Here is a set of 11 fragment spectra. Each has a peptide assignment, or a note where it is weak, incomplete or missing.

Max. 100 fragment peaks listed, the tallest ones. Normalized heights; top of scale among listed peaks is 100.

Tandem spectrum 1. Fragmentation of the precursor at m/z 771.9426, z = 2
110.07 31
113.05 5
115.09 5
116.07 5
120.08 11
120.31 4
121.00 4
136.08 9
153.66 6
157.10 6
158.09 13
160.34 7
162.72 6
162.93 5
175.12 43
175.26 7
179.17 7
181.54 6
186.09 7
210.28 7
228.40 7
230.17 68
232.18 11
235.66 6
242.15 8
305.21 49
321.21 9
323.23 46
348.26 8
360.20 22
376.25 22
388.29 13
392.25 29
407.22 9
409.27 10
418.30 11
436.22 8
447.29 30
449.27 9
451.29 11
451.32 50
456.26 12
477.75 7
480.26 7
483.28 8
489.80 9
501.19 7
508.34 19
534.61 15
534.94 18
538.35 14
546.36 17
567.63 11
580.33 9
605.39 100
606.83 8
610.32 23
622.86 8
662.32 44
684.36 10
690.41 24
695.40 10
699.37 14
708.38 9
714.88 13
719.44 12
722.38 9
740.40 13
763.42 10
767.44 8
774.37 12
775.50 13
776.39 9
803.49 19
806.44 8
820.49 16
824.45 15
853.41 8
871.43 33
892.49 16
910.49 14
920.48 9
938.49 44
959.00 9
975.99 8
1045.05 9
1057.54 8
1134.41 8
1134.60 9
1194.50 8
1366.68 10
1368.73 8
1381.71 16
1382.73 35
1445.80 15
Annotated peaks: 451.32 [y1 +K(tmtpro)] | 508.34 [y2 +G] | 605.39 [y3 +P] | 719.44 [y4 +N] | 820.49 [y5 +T] | 392.25 [b1 +(tmtpro)-S] | 610.32 [b2 +W(diox)] | 824.45 [b4 +LT] | 938.49 [b5 +N] | 806.44 [b4-H2O] | 920.48 [b5-H2O] | 695.40 [a3] | 910.49 [a5] | 763.42 [precursor-NH3 2+] | 305.21 [whole tag]
Sequence: (tmtpro)-SW(diox)LTNPGK(tmtpro), probability 0.90

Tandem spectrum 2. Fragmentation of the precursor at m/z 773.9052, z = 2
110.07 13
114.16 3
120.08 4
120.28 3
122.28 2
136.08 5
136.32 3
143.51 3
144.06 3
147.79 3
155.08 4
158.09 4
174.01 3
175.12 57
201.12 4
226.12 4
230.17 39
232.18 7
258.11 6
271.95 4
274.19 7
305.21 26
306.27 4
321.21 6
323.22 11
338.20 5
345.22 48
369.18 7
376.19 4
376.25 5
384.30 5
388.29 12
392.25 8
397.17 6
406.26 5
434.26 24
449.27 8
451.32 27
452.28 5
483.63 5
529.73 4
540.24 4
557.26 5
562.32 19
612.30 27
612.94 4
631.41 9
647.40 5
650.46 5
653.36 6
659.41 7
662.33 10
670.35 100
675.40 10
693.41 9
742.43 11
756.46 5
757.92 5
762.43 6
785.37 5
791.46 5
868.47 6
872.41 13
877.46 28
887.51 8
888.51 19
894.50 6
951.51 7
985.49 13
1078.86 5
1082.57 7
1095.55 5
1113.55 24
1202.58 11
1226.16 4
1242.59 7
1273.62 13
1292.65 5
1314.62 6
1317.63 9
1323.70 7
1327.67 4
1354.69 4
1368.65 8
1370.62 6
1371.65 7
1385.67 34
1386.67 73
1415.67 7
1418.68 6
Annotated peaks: 175.12 [y1 +R] | 274.19 [y2 +V] | 345.22 [y3 +A] | 557.26 [y5 +D(-h2o)D] | 670.35 [y6 +I] | 785.37 [y7 +D] | 872.41 [y8 +S] | 985.49 [y9 +I] | 1113.55 [y10 +Q] | 434.26 [b1 +(tmtpro)-E] | 562.32 [b2 +Q] | 675.40 [b3 +I] | 762.43 [b4 +S] | 877.46 [b5 +D] | 1202.58 [b8 +ID(-h2o)D] | 1273.62 [b9 +A] | 158.09 [y1-NH3] | 540.24 [y5-NH3] | 1095.55 [y10-H2O] | 1354.69 [b10-H2O] | 406.26 [a1] | 647.40 [a3] | 201.12 [int. IS] | 397.17 [int. ID(-h2o)DA] | 305.21 [whole tag]
Sequence: (tmtpro)-EQISDID(-h2o)DAVR, probability 0.45 or (tmtpro)-EQISDIDD(-h2o)AVR, probability 0.45
The doubt is over which residue is modified.

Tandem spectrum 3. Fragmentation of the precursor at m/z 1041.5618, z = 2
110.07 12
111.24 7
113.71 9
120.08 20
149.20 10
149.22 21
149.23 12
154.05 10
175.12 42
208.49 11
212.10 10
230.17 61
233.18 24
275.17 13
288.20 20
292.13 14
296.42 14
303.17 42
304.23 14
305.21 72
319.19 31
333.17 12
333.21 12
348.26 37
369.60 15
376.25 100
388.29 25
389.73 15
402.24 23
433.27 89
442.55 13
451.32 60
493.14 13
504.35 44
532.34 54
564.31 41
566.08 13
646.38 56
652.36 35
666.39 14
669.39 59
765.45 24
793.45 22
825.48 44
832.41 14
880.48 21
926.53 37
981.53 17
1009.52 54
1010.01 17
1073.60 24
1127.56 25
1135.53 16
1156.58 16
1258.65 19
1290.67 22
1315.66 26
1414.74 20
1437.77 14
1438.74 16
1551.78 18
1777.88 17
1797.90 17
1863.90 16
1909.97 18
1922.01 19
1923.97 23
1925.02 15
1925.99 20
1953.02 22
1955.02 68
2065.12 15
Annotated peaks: 451.32 [y1 +K(tmtpro)] | 669.39 [y2 +W(diox)] | 825.48 [y4 +GV] | 926.53 [y5 +T] | 1073.60 [y6 +F] | 376.25 [b1 +(tmtpro)-A] | 433.27 [b2 +G] | 532.34 [b3 +V] | 646.38 [b4 +N] | 793.45 [b5 +F] | 880.48 [b6 +S] | 1009.52 [b7 +E] | 1156.58 [b8 +F] | 652.36 [y2-NH3] | 348.26 [a1] | 504.35 [a3] | 765.45 [a5] | 981.53 [a7] | 120.08 [immonium F] | 305.21 [whole tag]
Sequence: (tmtpro)-AGVNFSEFTGVW(diox)K(tmtpro), probability 0.90

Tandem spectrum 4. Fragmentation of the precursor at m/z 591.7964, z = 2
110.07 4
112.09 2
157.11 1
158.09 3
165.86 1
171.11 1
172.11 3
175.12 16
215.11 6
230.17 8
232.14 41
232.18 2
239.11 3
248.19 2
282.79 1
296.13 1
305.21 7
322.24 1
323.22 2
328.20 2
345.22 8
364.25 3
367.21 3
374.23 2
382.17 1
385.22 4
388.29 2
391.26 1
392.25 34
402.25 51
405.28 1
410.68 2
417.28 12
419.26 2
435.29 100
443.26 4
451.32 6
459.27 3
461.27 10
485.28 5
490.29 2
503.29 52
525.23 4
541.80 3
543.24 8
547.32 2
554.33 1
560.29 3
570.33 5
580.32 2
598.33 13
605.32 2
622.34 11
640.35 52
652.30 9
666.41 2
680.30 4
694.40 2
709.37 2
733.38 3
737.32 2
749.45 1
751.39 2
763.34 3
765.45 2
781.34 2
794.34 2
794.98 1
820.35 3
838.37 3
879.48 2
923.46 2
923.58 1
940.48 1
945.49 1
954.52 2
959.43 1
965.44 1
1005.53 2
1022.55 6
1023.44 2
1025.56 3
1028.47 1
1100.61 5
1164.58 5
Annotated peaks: 175.12 [y1 +R] | 232.14 [y2 +G] | 345.22 [y3 +L] | 402.25 [y4 +G] | 503.29 [y5 +T] | 640.35 [y6 +H] | 392.25 [b1 +[+304.2071]-S] | 543.24 [b2 +C[+47.9847]] | 680.30 [b3 +H] | 781.34 [b4 +T] | 838.37 [b5 +G] | 157.11 [y1-H2O] | 158.09 [y1-NH3] | 215.11 [y2-NH3] | 328.20 [y3-NH3] | 385.22 [y4-NH3] | 485.28 [y5-H2O] | 622.34 [y6-H2O] | 525.23 [b2-H2O] | 763.34 [b4-H2O] | 382.17 [b4-H2O 2+] | 820.35 [b5-H2O] | 410.68 [b5-H2O 2+] | 364.25 [a1] | 652.30 [a3] | 171.11 [int. GL] | 239.11 [int. HT] | 296.13 [int. HTG] | 110.07 [immonium H] | 112.09 [immonium R-NH3] | 305.21 [whole tag]
Sequence: [+304.2071]-SC[+47.9847]HTGLGR, probability 0.30 or [+304.2071]-SC[+47.9847]HTGIGR, probability 0.05
Mass alone cannot separate the I and L versions.

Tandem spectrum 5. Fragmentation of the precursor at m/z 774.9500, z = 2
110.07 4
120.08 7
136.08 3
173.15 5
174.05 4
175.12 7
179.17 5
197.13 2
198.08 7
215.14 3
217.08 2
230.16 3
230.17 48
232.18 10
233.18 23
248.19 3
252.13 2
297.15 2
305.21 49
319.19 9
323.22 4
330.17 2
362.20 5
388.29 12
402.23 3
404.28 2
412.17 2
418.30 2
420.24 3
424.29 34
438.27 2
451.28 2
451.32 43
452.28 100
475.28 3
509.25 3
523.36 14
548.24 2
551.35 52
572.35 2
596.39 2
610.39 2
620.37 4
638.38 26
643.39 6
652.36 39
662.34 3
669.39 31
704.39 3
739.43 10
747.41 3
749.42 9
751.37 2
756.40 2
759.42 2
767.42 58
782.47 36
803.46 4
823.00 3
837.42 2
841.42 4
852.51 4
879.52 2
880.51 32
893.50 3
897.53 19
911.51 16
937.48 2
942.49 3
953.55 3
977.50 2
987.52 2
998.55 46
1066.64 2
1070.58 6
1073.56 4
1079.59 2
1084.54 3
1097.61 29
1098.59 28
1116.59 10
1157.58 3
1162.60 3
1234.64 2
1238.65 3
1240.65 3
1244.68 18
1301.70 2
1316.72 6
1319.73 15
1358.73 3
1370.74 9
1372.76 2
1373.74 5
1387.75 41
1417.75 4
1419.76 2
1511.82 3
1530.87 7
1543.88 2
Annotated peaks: 451.32 [y1 +K(tmtpro)] | 669.39 [y2 +W(diox)] | 782.47 [y3 +L] | 911.51 [y4 +E] | 998.55 [y5 +S] | 1097.61 [y6 +V] | 452.28 [b1 +(tmtpro)-F] | 551.35 [b2 +V] | 638.38 [b3 +S] | 767.42 [b4 +E] | 880.51 [b5 +L] | 652.36 [y2-NH3] | 893.50 [y4-H2O] | 620.37 [b3-H2O] | 749.42 [b4-H2O] | 424.29 [a1] | 523.36 [a2] | 610.39 [a3] | 739.43 [a4] | 852.51 [a5] | 217.08 [int. SE] | 330.17 [int. SEL] | 548.24 [int. SELW(diox)] | 120.08 [immonium F] | 305.21 [whole tag]
Sequence: (tmtpro)-FVSELW(diox)K(tmtpro), probability 0.90

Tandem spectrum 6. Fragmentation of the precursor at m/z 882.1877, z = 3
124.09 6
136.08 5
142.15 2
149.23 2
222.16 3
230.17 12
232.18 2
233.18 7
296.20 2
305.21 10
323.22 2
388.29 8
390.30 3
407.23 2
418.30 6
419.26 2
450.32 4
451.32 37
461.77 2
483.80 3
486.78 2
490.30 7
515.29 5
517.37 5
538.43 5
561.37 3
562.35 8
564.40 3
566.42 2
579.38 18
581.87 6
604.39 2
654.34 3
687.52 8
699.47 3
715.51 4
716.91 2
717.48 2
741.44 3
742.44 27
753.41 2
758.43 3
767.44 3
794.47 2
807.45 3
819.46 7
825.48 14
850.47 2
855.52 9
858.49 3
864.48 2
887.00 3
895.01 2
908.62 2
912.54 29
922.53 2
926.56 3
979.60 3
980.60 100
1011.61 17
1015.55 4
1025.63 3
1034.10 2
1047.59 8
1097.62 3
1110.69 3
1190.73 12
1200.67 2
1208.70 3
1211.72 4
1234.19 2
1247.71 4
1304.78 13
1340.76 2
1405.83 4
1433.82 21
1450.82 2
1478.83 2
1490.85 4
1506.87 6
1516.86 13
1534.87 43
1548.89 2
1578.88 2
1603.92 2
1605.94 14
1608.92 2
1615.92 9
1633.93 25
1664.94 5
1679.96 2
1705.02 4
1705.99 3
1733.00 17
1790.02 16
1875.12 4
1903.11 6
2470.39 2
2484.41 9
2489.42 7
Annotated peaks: none
Sequence: not identified

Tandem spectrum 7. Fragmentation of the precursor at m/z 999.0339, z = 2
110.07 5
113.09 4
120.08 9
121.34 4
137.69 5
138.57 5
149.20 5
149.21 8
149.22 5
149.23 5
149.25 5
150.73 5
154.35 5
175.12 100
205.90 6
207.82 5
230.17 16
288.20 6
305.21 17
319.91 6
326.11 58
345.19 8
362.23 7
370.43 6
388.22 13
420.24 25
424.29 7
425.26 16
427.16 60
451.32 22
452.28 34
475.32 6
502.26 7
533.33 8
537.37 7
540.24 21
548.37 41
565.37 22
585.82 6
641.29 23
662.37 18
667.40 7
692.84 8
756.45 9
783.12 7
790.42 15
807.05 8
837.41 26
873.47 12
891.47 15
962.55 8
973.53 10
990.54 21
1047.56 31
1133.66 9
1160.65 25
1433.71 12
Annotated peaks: 175.12 [y1 +R] | 326.11 [y2 +C[+47.9847]] | 427.16 [y3 +T] | 540.24 [y4 +L] | 641.29 [y5 +T] | 837.41 [y7 +PV] | 420.24 [b1 +[+304.2071]-D] | 533.33 [b2 +I] | 662.37 [b3 +E] | 790.42 [b4 +Q] | 891.47 [b5 +T] | 990.54 [b6 +V] | 1047.56 [b7 +G] | 1160.65 [b8 +L] | 873.47 [b5-H2O] | 305.21 [whole tag]
Sequence: [+304.2071]-DIEQTVGLPVTLTC[+47.9847]R, probability 0.40

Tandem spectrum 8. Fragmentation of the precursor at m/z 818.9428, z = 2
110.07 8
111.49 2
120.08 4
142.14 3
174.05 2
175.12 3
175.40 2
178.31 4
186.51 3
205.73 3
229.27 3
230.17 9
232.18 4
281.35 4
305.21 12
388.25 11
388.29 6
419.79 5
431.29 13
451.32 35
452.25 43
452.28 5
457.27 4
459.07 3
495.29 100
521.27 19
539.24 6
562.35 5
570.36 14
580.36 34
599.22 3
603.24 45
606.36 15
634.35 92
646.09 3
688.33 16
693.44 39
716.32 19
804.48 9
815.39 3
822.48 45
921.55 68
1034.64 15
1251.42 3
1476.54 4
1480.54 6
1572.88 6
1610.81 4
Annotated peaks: 451.32 [y1 +K[+304.2071]] | 580.36 [y2 +E] | 693.44 [y3 +I] | 822.48 [y4 +E] | 921.55 [y5 +V] | 1034.64 [y6 +L] | 452.25 [b1 +[+304.2071]-M[+15.9949]] | 603.24 [b2 +C[+47.9847]] | 716.32 [b3 +L] | 815.39 [b4 +V] | 562.35 [y2-H2O] | 804.48 [y4-H2O] | 539.24 [b2-CH4SO] | 688.33 [a3] | 305.21 [whole tag]
Sequence: [+304.2071]-M[+15.9949]C[+47.9847]LVEIEK[+304.2071], probability 0.40

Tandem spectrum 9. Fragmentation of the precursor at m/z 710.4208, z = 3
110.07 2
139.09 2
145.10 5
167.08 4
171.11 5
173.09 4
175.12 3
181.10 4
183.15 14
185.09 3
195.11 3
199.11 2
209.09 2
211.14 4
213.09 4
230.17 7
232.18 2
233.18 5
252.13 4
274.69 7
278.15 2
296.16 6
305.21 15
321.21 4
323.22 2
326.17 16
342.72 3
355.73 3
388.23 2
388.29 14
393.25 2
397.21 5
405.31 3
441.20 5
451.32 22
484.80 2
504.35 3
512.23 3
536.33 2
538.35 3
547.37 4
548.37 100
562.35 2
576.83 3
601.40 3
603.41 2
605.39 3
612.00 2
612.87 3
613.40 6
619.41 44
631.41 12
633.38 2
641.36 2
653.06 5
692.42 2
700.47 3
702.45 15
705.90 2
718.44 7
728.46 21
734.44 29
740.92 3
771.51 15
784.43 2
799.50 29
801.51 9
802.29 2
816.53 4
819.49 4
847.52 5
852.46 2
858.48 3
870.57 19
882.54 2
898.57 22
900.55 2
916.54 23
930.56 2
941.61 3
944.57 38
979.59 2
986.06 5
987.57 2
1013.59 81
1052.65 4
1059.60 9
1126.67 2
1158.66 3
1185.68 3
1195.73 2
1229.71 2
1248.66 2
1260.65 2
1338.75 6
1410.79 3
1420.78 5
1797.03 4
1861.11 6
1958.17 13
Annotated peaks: 451.32 [y1 +K(tmtpro)] | 548.37 [y2 +P] | 274.69 [y2 2+] | 619.41 [y3 +A] | 734.44 [y4 +D] | 847.52 [y5 +I] | 944.57 [y6 +P] | 1059.60 [y7 +D] | 1158.66 [y8 +V] | 1229.71 [y9 +A] | 930.56 [y12 2+ +PTK(tmtpro)] | 653.06 [y13 3+ +P] | 173.09 [b2 +AT] | 900.55 [b6] | 1185.68 [b9 +AVD] | 601.40 [y3-H2O] | 252.13 [b3-H2O] | 882.54 [b6-H2O] | 1052.65 [b8-H2O] | 145.10 [a2] | 278.15 [int. TPP-H2O] | 296.16 [int. TPP] | 326.17 [int. DPI] | 397.21 [int. TPPT] | 441.20 [int. DPID] | 603.41 [int. K(tmtpro)AV] | 605.39 [int. TK(tmtpro)A] | 613.40 [int. PTK(tmtpro)-H2O] | 631.41 [int. PTK(tmtpro)] | 702.45 [int. PTK(tmtpro)A] | 718.44 [int. K(tmtpro)AVD] | 728.46 [int. PPTK(tmtpro)] | 799.50 [int. PPTK(tmtpro)A] | 801.51 [int. PTK(tmtpro)AV] | 898.57 [int. PPTK(tmtpro)AV] | 916.54 [int. PTK(tmtpro)AVD] | 305.21 [whole tag]
Sequence: ATPPTK(tmtpro)AVDPIDAPK(tmtpro), probability 0.99

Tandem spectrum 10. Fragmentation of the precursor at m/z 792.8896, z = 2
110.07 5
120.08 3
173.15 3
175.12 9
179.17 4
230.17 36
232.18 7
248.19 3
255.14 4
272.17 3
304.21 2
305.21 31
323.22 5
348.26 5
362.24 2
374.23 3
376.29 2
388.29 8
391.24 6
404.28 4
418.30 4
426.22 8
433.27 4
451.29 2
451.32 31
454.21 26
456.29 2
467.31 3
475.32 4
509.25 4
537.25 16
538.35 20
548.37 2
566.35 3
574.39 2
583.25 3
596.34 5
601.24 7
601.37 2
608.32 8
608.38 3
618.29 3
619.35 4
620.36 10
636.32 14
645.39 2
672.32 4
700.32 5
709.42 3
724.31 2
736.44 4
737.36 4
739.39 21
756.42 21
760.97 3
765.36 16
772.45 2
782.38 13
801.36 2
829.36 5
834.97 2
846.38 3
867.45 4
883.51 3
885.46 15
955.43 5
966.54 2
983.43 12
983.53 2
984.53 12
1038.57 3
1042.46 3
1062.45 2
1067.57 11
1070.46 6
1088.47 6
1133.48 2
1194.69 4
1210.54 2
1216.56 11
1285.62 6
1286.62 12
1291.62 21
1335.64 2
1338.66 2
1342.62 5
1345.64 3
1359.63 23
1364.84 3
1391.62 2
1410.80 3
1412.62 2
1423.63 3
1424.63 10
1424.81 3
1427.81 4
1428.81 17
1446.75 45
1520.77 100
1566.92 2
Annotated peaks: 451.32 [y1 +K[+304.2071]] | 538.35 [y2 +S] | 756.42 [y3 +W[+31.9898]] | 885.46 [y4 +E] | 984.53 [y5 +V] | 454.21 [b1 +[+304.2071]-C[+45.9877]] | 601.24 [b2 +M[+15.9949]] | 700.32 [b3 +V] | 829.36 [b4 +E] | 739.39 [y3-NH3] | 867.45 [y4-H2O] | 1067.57 [y6-CH4SO] | 537.25 [b2-CH4SO] | 636.32 [b3-CH4SO] | 765.36 [b4-CH4SO] | 983.43 [b5-CH4SO] | 1070.46 [b6-CH4SO] | 426.22 [a1] | 672.32 [a3] | 801.36 [a4] | 305.21 [whole tag]
Sequence: [+304.2071]-C[+45.9877]M[+15.9949]VEW[+31.9898]SK[+304.2071], probability 0.40

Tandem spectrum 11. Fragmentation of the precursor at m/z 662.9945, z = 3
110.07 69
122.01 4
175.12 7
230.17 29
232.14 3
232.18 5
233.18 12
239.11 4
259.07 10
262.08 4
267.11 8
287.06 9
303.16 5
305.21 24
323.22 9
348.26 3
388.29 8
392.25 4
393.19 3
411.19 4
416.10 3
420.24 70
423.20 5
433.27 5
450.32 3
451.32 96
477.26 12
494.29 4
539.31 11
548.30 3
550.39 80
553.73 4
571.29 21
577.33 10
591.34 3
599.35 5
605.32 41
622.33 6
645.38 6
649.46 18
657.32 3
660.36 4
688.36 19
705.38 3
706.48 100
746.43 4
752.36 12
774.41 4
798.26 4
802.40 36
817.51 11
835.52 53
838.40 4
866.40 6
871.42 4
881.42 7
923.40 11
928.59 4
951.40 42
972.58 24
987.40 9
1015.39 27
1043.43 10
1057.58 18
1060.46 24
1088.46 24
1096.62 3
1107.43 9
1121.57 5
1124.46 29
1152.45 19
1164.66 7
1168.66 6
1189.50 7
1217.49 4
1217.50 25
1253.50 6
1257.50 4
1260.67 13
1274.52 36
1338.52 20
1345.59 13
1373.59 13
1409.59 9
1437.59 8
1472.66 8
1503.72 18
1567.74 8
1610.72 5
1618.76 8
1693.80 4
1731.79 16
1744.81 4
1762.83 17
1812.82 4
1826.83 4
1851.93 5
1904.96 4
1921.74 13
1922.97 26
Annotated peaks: 451.32 [y1 +K[+304.2071]] | 550.39 [y2 +V] | 649.46 [y3 +V] | 706.48 [y4 +G] | 835.52 [y5 +E] | 972.58 [y6 +H] | 1121.57 [y7 +C[+45.9877]] | 1567.74 [y11] | 420.24 [b1 +[+304.2071]-N[+0.9840]] | 477.26 [b2 +G] | 605.32 [b3 +Q] | 752.36 [b4 +M[+15.9949]] | 866.40 [b5 +N] | 1015.39 [b6 +C[+45.9877]] | 1152.45 [b7 +H] | 1338.52 [b9 +EG] | 1437.59 [b10 +V] | 817.51 [y5-H2O] | 688.36 [b4-CH4SO] | 802.40 [b5-CH4SO] | 951.40 [b6-CH4SO] | 1088.46 [b7-CH4SO] | 1217.50 [b8-CH4SO] | 1274.52 [b9-CH4SO] | 1373.59 [b10-CH4SO] | 1472.66 [b11-CH4SO] | 392.25 [a1] | 577.33 [a3] | 838.40 [a5] | 987.40 [a6] | 1124.46 [a7] | 1409.59 [a10] | 657.32 [precursor-NH3 3+] | 239.11 [int. HE-CO] | 259.07 [int. C[+45.9877]H-CO] | 262.08 [int. M[+15.9949]N] | 267.11 [int. HE] | 287.06 [int. C[+45.9877]H] | 416.10 [int. C[+45.9877]HE] | 423.20 [int. HEGV] | 110.07 [immonium H] | 305.21 [whole tag]
Sequence: [+304.2071]-N[+0.9840]GQM[+15.9949]NC[+45.9877]HEGVVK[+304.2071], probability 0.90

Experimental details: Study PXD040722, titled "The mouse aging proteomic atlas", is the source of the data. The sample derives from Mus musculus. Protease used: trypsin. Data acquired on Orbitrap Fusion Lumos.